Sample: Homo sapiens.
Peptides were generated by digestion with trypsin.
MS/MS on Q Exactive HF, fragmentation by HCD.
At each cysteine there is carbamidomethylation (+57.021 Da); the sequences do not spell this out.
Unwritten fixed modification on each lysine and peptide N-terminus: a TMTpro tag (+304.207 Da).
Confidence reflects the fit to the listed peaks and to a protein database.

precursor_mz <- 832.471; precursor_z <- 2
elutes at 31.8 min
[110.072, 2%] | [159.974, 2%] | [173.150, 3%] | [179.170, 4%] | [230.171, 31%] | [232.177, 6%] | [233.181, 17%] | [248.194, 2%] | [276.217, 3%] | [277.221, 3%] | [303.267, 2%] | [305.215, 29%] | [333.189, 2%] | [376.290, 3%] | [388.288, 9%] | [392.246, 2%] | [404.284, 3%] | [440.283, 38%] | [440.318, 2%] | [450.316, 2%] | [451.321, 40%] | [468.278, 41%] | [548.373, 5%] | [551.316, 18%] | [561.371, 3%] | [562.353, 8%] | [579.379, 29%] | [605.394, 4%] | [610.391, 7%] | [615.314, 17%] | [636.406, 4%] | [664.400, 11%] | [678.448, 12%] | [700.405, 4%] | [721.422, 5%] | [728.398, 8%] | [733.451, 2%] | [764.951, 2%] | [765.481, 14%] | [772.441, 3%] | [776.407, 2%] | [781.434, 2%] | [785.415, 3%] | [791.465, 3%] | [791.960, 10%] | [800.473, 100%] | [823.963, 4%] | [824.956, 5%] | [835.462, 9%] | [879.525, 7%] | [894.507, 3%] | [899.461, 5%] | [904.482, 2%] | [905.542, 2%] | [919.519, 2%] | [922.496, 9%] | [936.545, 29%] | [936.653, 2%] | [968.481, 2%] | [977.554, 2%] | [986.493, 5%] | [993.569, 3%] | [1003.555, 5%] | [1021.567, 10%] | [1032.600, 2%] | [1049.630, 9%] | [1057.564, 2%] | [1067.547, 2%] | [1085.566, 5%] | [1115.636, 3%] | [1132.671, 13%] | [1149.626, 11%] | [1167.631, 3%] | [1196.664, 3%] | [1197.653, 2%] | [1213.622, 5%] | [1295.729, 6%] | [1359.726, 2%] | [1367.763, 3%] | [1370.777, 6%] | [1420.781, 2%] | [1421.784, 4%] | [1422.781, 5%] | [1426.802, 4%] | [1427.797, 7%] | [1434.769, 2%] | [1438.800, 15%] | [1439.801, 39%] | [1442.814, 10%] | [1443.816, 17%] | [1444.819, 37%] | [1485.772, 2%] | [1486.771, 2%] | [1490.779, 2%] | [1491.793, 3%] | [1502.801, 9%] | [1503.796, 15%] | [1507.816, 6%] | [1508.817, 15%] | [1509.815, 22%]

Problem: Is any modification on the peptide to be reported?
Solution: Yes, specifically oxidation on M2.

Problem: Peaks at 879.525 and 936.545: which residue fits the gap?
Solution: Difference 57.020, in line with glycine (G) (residue mass 57.021).

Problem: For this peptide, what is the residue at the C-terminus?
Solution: Lysine, K.

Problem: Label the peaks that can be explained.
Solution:
- 305.215: intact tag
- 440.283: a1
- 451.321: y1
- 468.278: b1
- 551.316: b2-CH4SO
- 561.371: y2-H2O
- 562.353: y2-NH3
- 579.379: y2
- 615.314: b2
- 664.400: b3-CH4SO
- 678.448: y3
- 700.405: a3
- 721.422: b4-CH4SO
- 728.398: b3
- 765.481: y4
- 785.415: b4
- 800.473: p-CH4SO 2+
- 823.963: p-NH3 2+
- 835.462: b5-CH4SO
- 879.525: y5
- 899.461: b5
- 919.519: y6-NH3
- 922.496: b6-CH4SO
- 936.545: y6
- 968.481: b6-H2O
- 986.493: b6
- 1021.567: b7-CH4SO
- 1032.600: y7-NH3
- 1049.630: y7
- 1057.564: a7
- 1067.547: b7-H2O
- 1085.566: b7
- 1132.671: y8-CH4SO
- 1149.626: b8-CH4SO
- 1196.664: y8
- 1213.622: b8

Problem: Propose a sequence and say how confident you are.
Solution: YM(ox)IGNSVQK (firm, 99%)

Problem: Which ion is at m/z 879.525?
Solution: Identity of m/z 879.525: y5 - the last 5 residues (NSVQK), charge 1+.